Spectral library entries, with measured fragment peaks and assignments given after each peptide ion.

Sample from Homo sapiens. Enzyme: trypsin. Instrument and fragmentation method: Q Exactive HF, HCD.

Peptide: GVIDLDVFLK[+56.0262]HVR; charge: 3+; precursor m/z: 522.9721
120.081|92 [imm(F)]
129.103|1000 [a2+]
129.114|31 [imm(R)]
140.108|80
157.098|227 [b2+]
157.134|33
175.119|171 [y1+]
183.113|57
183.149|42
187.108|61 [int DV-CO]
201.124|340 [int ID-CO]
215.103|46 [int DV]
216.814|33
229.119|388 [int ID]
274.188|103 [y2+]
303.241|70
328.187|53 [int VID]
344.146|365 [int DLD]
411.247|291 [y3+]
415.219|38
428.264|132 [y6++]
443.214|112 [int DLDV]
457.231|100 [int IDLD]
477.799|142 [y7++]
535.311|116 [y8++]
556.305|39
591.853|197 [y9++]
595.369|364 [y4+]
621.341|32
649.368|205 [y10++]
692.371|72
703.375|32
705.915|98 [y11++]
708.453|439 [y5+]
855.522|774 [y6+]
954.587|203 [y7+]
1069.620|317 [y8+]
1071.599|33
1182.709|72 [y9+]
1297.694|64
Match probability: 0.90